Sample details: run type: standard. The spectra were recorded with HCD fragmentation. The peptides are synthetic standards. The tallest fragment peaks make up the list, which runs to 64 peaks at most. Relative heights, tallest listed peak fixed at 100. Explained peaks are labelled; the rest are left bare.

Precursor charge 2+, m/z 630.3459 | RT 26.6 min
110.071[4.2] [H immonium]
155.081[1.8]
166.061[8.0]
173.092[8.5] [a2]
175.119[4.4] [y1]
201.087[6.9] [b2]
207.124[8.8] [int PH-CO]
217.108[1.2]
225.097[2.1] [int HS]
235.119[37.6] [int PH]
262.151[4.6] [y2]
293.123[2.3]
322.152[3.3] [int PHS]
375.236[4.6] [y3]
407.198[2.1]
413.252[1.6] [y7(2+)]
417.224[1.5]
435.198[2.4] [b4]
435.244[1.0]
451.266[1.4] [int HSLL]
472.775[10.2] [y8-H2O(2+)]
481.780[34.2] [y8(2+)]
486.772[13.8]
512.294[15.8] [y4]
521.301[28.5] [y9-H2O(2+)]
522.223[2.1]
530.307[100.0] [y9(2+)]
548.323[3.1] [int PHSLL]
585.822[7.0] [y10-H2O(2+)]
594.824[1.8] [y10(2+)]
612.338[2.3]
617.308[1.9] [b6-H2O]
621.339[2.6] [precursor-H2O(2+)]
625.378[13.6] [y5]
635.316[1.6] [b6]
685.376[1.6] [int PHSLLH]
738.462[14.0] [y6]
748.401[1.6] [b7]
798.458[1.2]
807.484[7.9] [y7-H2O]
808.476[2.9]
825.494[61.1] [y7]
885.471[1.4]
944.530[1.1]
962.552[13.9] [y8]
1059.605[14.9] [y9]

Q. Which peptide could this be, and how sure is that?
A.
1. AEPHSLLHLSR | firm, 99%